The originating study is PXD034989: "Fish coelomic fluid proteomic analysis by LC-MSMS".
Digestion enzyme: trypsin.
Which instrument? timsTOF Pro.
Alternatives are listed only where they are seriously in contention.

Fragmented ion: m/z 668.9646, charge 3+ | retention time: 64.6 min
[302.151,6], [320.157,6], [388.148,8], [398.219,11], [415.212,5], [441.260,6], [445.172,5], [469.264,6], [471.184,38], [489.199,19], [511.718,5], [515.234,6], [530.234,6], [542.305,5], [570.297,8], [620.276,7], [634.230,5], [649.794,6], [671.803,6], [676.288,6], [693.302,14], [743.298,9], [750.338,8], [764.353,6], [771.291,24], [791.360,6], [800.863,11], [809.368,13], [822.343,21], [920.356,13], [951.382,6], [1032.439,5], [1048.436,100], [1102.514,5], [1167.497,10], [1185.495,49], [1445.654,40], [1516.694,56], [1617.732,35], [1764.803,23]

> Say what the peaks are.
1048.436  y8+
1516.694  y12+
1185.495  y9+
1445.654  y11+
471.184  b4-H2O+
1617.732  y13+
771.291  int PEEYDH
1764.803  y14+
822.343  y6+
489.199  b4+
693.302  y5+
809.368  y13++
800.863  y13-NH3++
398.219  int FLH
1167.497  y9-H2O+
388.148  b3+
750.338  y12-NH3++
530.234  y4+
320.157  int FTA
302.151  int FTA-H2O
649.794  y10++
951.382  y7+
634.230  int PEEYD
415.212  y3+

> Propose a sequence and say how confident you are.
[Gln->pyro-Glu]-QEFTAFLHPEEYDHMK
Match confidence: 99%
Lower-ranked matches: none close

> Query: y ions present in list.
y3, y4, y5, y6, y7, y8, y9, y10, y11, y12, y13 and y14.

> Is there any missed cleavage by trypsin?
No site was missed.

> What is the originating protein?
Calumenin-B-like (LOC123728138, A0ABM3D7A4, Salmo salar), residues 175 to 190.